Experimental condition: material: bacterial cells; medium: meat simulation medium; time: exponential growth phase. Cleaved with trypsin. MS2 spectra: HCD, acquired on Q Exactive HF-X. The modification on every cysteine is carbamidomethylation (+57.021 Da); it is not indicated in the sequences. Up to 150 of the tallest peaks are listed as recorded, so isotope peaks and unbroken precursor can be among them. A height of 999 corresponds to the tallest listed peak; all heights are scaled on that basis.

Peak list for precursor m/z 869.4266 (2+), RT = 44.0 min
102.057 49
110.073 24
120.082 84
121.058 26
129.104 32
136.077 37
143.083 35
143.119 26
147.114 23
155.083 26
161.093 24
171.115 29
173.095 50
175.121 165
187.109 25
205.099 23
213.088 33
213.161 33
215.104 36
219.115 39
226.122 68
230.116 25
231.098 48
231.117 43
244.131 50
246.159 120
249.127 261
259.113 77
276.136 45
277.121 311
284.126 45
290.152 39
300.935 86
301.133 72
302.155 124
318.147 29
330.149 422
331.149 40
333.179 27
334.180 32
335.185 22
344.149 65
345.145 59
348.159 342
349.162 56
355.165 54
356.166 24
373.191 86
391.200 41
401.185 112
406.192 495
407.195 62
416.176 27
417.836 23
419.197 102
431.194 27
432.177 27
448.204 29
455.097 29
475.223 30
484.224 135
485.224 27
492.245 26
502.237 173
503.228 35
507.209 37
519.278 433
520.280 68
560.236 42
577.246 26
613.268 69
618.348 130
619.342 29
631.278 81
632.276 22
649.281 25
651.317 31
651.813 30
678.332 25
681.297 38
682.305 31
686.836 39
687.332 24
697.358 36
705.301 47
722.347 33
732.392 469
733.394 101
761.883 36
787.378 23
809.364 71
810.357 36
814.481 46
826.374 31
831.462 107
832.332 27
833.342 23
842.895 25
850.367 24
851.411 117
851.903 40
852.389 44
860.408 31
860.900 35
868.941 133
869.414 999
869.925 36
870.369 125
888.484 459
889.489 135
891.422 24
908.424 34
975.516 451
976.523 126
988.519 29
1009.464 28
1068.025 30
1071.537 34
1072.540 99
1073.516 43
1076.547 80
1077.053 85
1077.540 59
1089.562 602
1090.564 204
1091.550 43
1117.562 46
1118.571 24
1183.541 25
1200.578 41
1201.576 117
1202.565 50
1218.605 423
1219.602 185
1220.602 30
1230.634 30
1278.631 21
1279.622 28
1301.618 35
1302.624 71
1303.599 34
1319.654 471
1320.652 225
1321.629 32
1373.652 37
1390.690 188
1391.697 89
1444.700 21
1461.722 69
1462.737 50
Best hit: EFAATENSGVNVICAR (99%)
Monoisotopic mass: 1736.8152 Da
Share of listed intensity explained: 64%
Backbone bonds with an ion: 14 of 15
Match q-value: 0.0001
Protein: Ribosome-binding ATPase YchF (ychF, A0AAW9KBN5)
Location: 227-242
Precursor neutral mass: 1736.839 Da
Order taken from the database: E1-F2
Peaks accounted for:
- y1, 175.121
- y2, 246.159
- y3, 406.192
- y4, 519.278
- y5, 618.348
- y6, 732.392
- y7, 831.462
- y8, 888.484
- y9, 975.516
- y10, 1089.562
- y11, 1218.605
- y12, 1319.654
- y13, 1390.690
- y14, 1461.722
- b2, 277.121
- b3, 348.159
- b4, 419.197
- b8, 850.367
- y10-NH3, 1072.540
- y11-NH3, 1201.576
- y12-NH3, 1302.624
- y14-NH3, 1444.700
- b2-H2O, 259.113
- b3-H2O, 330.149
- b4-H2O, 401.185
- b5-H2O, 502.237
- b6-H2O, 631.278
- a1, 102.057
- a2, 249.127
- a4, 391.200
- AA internal, 143.083
- AT-H2O internal, 155.083
- AT internal, 173.095
- VI internal, 213.161
- FA internal, 219.115
- AAT-H2O internal, 226.122
- AAT internal, 244.131
- FAA internal, 290.152
- TEN internal, 345.145
- TENS internal, 432.177
- imm F, 120.082
- b3-H2O 13C, 331.149
- b3 13C, 349.162
- y3 13C, 407.195
- y4 13C, 520.280
- b6-H2O 13C, 632.276
- y6 13C, 733.394
- y8 13C, 889.489
- y9 13C, 976.523
- y10 13C, 1090.564
- y11 13C, 1219.602
- y11 13C2, 1220.602
- y12 13C, 1320.652
- y13 13C, 1391.697
- y14 13C, 1462.737